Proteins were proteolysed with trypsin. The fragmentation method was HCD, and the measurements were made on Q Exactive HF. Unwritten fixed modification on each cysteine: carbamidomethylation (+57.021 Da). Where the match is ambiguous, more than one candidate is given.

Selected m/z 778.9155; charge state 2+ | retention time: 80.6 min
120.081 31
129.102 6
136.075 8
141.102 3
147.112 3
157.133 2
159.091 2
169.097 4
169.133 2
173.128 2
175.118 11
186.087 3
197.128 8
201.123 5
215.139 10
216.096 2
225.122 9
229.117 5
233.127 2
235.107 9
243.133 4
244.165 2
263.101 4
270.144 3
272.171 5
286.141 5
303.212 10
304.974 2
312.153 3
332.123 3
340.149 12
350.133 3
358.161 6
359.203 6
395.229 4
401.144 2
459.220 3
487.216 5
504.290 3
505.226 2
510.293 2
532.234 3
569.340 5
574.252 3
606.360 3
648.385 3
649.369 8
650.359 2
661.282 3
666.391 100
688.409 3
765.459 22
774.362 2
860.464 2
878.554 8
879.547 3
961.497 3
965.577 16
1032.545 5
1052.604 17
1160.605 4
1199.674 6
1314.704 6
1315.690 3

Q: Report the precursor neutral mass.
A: 1555.816 Da, where the mass equals 2 times (m/z − 1.00728).

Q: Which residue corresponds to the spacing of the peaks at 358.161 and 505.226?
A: The match is phenylalanine (F): gap 147.065, residue mass 147.068.

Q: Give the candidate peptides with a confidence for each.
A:
1. ELDFSSLVPPLSPR - 99%

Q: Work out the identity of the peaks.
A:
175.118: y1
272.171: y2
359.203: y3
569.340: y5
666.391: y6
765.459: y7
878.554: y8
965.577: y9
1052.604: y10
1199.674: y11
1314.704: y12
243.133: b2
358.161: b3
505.226: b4
648.385: y6-H2O
649.369: y6-NH3
225.122: b2-H2O
340.149: b3-H2O
487.216: b4-H2O
574.252: b5-H2O
661.282: b6-H2O
774.362: b7-H2O
215.139: a2
169.133: int(VP-CO)
173.128: int(SL-CO)
197.128: int(VP)
201.123: int(SL)
229.117: int(LD)
235.107: int(FS)
263.101: int(DF)
332.123: int(DFS-H2O)
350.133: int(DFS)
395.229: int(PPLS)
120.081: immonium F

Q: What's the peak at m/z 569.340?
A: Identity of m/z 569.340: y5 - the last 5 residues (PLSPR), charge 1+.